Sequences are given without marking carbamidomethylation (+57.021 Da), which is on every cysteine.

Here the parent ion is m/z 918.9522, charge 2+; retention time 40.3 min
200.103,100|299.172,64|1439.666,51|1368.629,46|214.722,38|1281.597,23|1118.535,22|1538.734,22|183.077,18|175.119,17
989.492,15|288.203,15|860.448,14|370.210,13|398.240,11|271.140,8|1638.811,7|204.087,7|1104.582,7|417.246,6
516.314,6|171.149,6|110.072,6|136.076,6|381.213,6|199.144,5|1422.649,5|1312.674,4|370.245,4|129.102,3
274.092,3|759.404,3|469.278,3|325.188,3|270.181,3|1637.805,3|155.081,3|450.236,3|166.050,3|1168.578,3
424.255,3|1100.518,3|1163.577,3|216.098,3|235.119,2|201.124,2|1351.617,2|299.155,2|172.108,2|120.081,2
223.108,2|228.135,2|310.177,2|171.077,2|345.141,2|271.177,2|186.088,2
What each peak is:
136.076 → Imm-Y
171.149 → internal-VV-CO
172.108 → a2
175.119 → y1
183.077 → b2-NH3
199.144 → internal-VV
200.103 → b2
216.098 → internal-TN
228.135 → internal-QV
270.181 → internal-VVA
271.177 → a3
288.203 → y2
299.172 → b3
345.141 → internal-ETN
370.245 → a4
381.213 → b4-NH3
398.240 → b4
417.246 → y3
469.278 → b5
516.314 → y4
759.404 → y6
860.448 → y7
989.492 → y8
1100.518 → y9-H2O
1118.535 → y9
1281.597 → y10
1368.629 → y11
1422.649 → y12-NH3
1439.666 → y12
1538.734 → y13
1637.805 → y14
Call: AQVVASYEETNEVEIR 0.99
Calculated mass: 1835.8901 Da
Mass error: -0.1 ppm
Intensity explained: 78%
Source protein: A-kinase anchor protein 1, mitochondrial (AKAP1, Q92667)
Protein's organism: Homo sapiens
Order taken from the database: A1-Q2, N11-E12

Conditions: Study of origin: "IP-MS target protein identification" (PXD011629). Sample details: material: SDS-PAGE gel band of immunoprecipitate; treatment: immunoprecipitation with monoclonal antibody; extract: antibody pull-down, in-gel digest. Digestion protease: trypsin. These are HCD spectra.